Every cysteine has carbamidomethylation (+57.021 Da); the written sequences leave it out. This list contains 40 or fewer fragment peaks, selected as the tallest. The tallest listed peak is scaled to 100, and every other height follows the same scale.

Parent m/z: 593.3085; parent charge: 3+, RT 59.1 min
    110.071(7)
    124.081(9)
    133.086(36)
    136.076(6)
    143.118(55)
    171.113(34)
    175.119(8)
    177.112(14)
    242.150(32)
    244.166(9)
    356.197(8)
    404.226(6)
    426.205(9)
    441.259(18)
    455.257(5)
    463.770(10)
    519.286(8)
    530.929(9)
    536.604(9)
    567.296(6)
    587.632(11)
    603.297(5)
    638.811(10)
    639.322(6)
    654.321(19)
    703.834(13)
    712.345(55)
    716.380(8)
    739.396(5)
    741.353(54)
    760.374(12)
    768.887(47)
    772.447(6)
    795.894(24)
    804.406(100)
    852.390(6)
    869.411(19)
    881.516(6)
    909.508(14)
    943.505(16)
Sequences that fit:
#1 GLALFRNHQSSYQTR, 99%
Bond coverage: 10 of 14
Species: Homo sapiens
Measured neutral mass: 1776.904 Da
Order not fixed by the main ion series: G1-L2, R6-N7, S11-Y12, Q13-T14
Ion assignments:
    110.071(7) [imm H]
    124.081(9) [?]
    133.086(36) [?]
    136.076(6) [imm Y]
    143.118(55) [a2]
    171.113(34) [b2]
    175.119(8) [y1]
    177.112(14) [?]
    242.150(32) [b3]
    244.166(9) [?]
    356.197(8) [?]
    404.226(6) [y3]
    426.205(9) [y7-H2O^2]
    441.259(18) [?]
    455.257(5) [b8^2]
    463.770(10) [?]
    519.286(8) [b9^2]
    530.929(9) [?]
    536.604(9) [y13^3]
    567.296(6) [?]
    587.632(11) [p-NH3^3]
    603.297(5) [?]
    638.811(10) [y10^2]
    639.322(6) [?]
    654.321(19) [y5]
    703.834(13) [y11-NH3^2]
    712.345(55) [y11^2]
    716.380(8) [?]
    739.396(5) [?]
    741.353(54) [y6]
    760.374(12) [y12-NH3^2]
    768.887(47) [y12^2]
    772.447(6) [b7]
    795.894(24) [y13-NH3^2]
    804.406(100) [y13^2]
    852.390(6) [y7-NH3]
    869.411(19) [y7]
    881.516(6) [a8]
    909.508(14) [b8]
    943.505(16) [?]

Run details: The sample material stems from Homo sapiens. These are HCD spectra.